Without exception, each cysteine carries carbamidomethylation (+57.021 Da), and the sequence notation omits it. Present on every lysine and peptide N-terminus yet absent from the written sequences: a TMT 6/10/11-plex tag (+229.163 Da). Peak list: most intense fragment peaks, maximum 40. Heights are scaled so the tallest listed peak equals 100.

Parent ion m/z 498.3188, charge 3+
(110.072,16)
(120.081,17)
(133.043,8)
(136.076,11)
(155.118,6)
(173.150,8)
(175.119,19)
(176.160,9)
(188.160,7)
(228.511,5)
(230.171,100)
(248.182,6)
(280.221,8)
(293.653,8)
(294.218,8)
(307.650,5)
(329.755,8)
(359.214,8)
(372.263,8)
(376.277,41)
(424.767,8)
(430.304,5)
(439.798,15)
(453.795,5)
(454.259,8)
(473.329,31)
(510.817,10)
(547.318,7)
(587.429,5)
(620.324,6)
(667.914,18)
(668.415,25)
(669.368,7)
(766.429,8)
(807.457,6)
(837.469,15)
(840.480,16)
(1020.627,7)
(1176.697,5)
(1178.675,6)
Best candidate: KVGYNPK (high, 99%)
Modified residues: only the fixed ones; Chemical formula: C61[13C]12H120N13[15N]3O16; Theoretical neutral mass: 1491.9382 Da; Intensity explained: 45%; Bond coverage: 6 of 6; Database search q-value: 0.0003; Source protein: Elongation factor 1-alpha (TEF1, P02994); Position in protein: 178-184; Neutral mass: 1491.935 Da; Stretches of unproven order: none
Fragment annotation:
mz,ion
136.076,imm. Y
230.171,tag ion
294.218,b1 2+
372.263,b3 2+
376.277,y1
453.795,b4 2+
473.329,y2
510.817,b5 2+
587.429,b1
807.457,y5
1020.627,b5

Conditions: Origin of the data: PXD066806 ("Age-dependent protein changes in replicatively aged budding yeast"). The sample comes from Saccharomyces cerevisiae. The sample: strain: BY4743 (diploid); material: isolated nuclei. Peptides were produced with trypsin as the protease. Measured on Q Exactive.